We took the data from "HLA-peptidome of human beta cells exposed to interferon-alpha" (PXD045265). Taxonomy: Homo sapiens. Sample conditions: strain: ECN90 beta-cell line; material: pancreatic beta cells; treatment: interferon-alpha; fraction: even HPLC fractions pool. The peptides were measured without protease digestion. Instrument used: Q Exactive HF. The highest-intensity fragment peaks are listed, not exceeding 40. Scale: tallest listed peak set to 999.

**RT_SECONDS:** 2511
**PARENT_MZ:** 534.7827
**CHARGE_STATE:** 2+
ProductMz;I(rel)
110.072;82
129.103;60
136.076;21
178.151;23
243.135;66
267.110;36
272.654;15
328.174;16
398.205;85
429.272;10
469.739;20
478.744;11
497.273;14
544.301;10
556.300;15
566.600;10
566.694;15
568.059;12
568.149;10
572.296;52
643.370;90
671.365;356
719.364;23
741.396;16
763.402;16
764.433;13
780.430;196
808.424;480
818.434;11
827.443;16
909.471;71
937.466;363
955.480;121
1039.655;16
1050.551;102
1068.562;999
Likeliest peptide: GRNPFVHEL
Confidence: 99%
PTMs: none; Elemental formula: C48H73N15O13; Cleavages seen: 5 of 8; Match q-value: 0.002; Source protein: Lysophosphatidylcholine acyltransferase 1 (LPCAT1, Q8NF37); Protein positions: 28-36; Organism: Homo sapiens
Annotated peaks:
imm. H	110.07
y2-H2O	243.14
int(HE)	267.11
b3	328.17
y3	398.21
y4	497.27
a5	544.30
b5	572.30
a6	643.37
b6	671.37
y6	741.40
a7	780.43
b7	808.42
a8	909.47
b8	937.47
precursor	1068.56